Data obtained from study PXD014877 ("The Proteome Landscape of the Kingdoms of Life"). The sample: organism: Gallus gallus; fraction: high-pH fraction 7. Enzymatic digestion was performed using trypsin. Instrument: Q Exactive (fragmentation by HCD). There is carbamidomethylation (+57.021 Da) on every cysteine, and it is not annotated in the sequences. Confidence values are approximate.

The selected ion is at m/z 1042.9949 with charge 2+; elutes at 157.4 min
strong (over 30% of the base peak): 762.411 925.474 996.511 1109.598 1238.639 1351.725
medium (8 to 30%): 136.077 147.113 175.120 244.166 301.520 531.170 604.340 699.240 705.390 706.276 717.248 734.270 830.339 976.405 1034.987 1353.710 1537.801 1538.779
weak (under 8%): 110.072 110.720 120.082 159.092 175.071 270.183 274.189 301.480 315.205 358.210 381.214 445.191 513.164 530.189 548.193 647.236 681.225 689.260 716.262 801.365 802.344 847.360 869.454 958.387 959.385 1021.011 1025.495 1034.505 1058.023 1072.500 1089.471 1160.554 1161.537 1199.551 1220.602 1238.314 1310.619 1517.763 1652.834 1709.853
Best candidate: SSDSGNWIEIAYGTSSGVVR [99%]
Mods: none
Chemical formula: C89H137N25O33
Calculated monoisotopic mass: 2083.9811 Da
Precursor error: -2.8 ppm
From protein: SH3KBP1 binding protein 1 (A0A8V0Y0A2)
Residues the ladder does not order: D3-N6, S15-V18
Matched peaks: 136.077 = immonium Y, 159.092 = immonium W, 175.071 = b2, 175.120 = y1, 274.189 = y2, 530.189 = b6-H2O, 531.170 = b6-NH3, 548.193 = b6, 604.340 = y6, 705.390 = y7, 706.276 = a7, 716.262 = b7-H2O, 717.248 = b7-NH3, 734.270 = b7, 762.411 = y8, 830.339 = b8-NH3, 847.360 = b8, 925.474 = y9, 958.387 = b9-H2O, 959.385 = b9-NH3, 976.405 = b9, 996.511 = y10, 1109.598 = y11, 1238.639 = y12, 1351.725 = y13, 1537.801 = y14